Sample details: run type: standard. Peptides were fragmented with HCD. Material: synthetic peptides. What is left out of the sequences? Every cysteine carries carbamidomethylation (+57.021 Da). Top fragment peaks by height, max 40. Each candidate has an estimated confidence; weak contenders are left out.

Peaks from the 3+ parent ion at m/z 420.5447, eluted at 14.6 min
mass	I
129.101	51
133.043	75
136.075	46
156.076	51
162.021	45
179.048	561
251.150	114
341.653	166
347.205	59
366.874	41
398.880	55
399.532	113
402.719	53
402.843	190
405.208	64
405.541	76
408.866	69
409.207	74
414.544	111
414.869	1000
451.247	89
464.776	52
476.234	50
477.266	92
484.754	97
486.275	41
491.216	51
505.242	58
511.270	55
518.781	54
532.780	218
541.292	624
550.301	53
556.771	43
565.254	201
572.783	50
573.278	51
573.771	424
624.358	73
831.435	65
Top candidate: IHKGEKPYQC
Assignment confidence: 99%
Mods: only the fixed ones | Theoretical neutral mass: 1258.6128 Da | Backbone bonds with an ion: 5 of 9 | Order not fixed by the main ion series: K3-K6, P7-Y8
Assigned peaks: 133.04 (Imm-C(cam)), 136.08 (Imm-Y), 179.05 (y1), 251.15 (b2), 347.21 (b6^2), 414.54 (precursor-H2O^3), 414.87 (precursor-NH3^3), 477.27 (b8^2), 505.24 (y8^2), 532.78 (b9-NH3^2), 541.29 (b9^2), 565.25 (y9-NH3^2), 573.77 (y9^2)